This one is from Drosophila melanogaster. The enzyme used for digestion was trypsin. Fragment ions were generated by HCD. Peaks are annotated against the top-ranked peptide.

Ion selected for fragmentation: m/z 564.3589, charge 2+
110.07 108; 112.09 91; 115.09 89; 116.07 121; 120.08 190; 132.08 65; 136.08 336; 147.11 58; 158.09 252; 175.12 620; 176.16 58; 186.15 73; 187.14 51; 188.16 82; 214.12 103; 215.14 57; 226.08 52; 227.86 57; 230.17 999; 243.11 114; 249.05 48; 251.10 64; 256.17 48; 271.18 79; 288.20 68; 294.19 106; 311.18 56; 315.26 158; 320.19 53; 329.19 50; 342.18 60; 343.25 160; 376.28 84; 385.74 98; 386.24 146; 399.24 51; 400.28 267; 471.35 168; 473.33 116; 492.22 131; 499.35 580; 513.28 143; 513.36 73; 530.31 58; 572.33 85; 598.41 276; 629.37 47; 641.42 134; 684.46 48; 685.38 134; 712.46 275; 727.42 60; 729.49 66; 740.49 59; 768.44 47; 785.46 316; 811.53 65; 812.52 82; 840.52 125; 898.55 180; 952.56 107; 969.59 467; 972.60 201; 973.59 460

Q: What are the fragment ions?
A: 230.17: cleaved tag; 175.12: y1; 499.35: b3; 785.46: y7; 598.41: b4; 712.46: b5; 400.28: b2; 158.09: y1-NH3; 471.35: a3; 343.25: b1; 315.26: a1; 513.28: y4-NH3; 840.52: b6; 112.09: Imm-R-NH3; 812.52: a6; 271.18: y2-NH3; 288.20: y2; 342.18: VNQ internal; 530.31: y4; 399.24: y3-NH3; 256.17: GVV internal; 684.46: a5; 629.37: y5; 768.44: y7-NH3

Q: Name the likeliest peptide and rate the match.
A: (tmt)-LGVVNQLR
Certainty: 0.99

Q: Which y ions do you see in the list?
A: y1, y2, y4, y5 and y7.